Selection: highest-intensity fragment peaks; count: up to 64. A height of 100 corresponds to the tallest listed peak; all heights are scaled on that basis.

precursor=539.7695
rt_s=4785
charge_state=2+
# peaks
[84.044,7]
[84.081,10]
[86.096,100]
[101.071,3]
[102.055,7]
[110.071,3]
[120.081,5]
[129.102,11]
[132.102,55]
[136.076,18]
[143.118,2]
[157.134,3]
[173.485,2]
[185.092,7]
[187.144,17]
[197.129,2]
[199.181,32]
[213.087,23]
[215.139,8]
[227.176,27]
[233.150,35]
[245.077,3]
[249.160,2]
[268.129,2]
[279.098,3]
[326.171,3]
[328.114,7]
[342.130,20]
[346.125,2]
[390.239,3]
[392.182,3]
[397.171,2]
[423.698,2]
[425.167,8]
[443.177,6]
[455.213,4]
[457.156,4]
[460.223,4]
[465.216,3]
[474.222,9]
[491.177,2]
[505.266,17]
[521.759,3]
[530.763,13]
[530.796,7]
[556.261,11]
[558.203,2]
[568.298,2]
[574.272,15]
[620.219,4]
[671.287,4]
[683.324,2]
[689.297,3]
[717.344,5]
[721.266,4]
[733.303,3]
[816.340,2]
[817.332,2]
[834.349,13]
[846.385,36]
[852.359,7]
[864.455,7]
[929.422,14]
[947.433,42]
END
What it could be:
1) ILYDPDETL [0.99]
Monoisotopic mass: 1077.5230 Da | Precursor mass error: +1.3 ppm | Intensity explained: 80% | Source protein: Engulfment and cell motility protein 2 (ELMO2, Q96JJ3) | Location: 637-645
Fragment ions: imm. L/I at 86.096; y1 at 132.102; b8 at 947.433; b7 at 846.385; y2 at 233.150; a2 at 199.181; b2 at 227.176; DP internal at 213.087; PDE internal at 342.130; imm. Y at 136.076; b4 at 505.266; y5 at 574.272; b8-H2O at 929.422; y7-H2O at 834.349; parent-H2O++ at 530.763; y5-H2O at 556.261; y2-H2O at 215.139; DPD internal at 328.114; imm. E at 102.055; DP-CO internal at 185.092; y7 at 852.359; imm. E-H2O at 84.044; PDET internal at 443.177; b6 at 717.344; y6-H2O at 671.287; DPDE internal at 457.156; LYD internal at 392.182; DE internal at 245.077; b3 at 390.239; y6 at 689.297; YD internal at 279.098; DET internal at 346.125; YDPD internal at 491.177

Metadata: The sample under study is from Homo sapiens. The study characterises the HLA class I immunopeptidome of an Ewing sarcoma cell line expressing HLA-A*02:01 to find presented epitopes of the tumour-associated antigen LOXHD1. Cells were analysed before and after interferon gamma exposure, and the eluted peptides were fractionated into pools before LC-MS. Sample conditions: run type: fraction series; strain: SK-N-MC expressing HLA-A*02:01; material: cells; health: Ewing sarcoma; treatment: interferon gamma; dose: 100 IU/mL; time: 24 h; extract: HLA class I peptides (bb7.2 immunoprecipitation); fraction: 1. No enzymatic digestion preceded the measurement of these peptides. Instrument = Orbitrap Fusion; fragmentation = HCD.